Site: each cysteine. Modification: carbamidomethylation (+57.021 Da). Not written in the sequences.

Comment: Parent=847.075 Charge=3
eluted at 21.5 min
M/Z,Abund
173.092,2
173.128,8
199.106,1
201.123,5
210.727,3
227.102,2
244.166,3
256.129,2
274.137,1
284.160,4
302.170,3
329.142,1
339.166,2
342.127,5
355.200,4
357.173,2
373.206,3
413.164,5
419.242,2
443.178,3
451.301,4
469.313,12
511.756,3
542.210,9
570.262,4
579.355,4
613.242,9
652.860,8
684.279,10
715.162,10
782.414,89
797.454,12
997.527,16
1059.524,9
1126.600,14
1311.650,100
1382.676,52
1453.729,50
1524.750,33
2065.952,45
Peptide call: TVTATPEDAEAAAGGAEAEAEQPKPK (fairly confident, 90%)
Molecular formula: C106H171N29O43
Intensity explained: 71%
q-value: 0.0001
Source protein: NusG-like N-terminal domain-containing protein (CHLRE_06g284550v5, A0A2K3DPV0)
Species: Chlamydomonas reinhardtii
Measured neutral mass: 2538.203 Da
Order taken from the database: T1-V2, P6-E10, G14-E17, A18-E19, A20-Q22, P23-K24, P25-K26
Ions assigned:
244.166: y2+
469.313: y4+
797.454: y7+
997.527: y9+
1311.650: y13+
1382.676: y14+
1453.729: y15+
1524.750: y16+
2065.952: y21+
201.123: b2+
302.170: b3+
373.206: b4+
451.301: y4-H2O+
284.160: b3-H2O+
355.200: b4-H2O+
173.128: a2+
173.092: internal TA
199.106: internal TP
227.102: internal PE
256.129: internal TAT-H2O
274.137: internal TAT
329.142: internal AEQ
342.127: internal PED
413.164: internal PEDA
443.178: internal TPED
542.210: internal PEDAE
613.242: internal PEDAEA

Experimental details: Material from Chlamydomonas reinhardtii was analysed. Experimental condition: material: cells, membrane-enriched pellet; treatment: UV-B; time: 16 h; medium: High Salt Medium. The proteins were cleaved with trypsin. These spectra were measured on Q Exactive HF.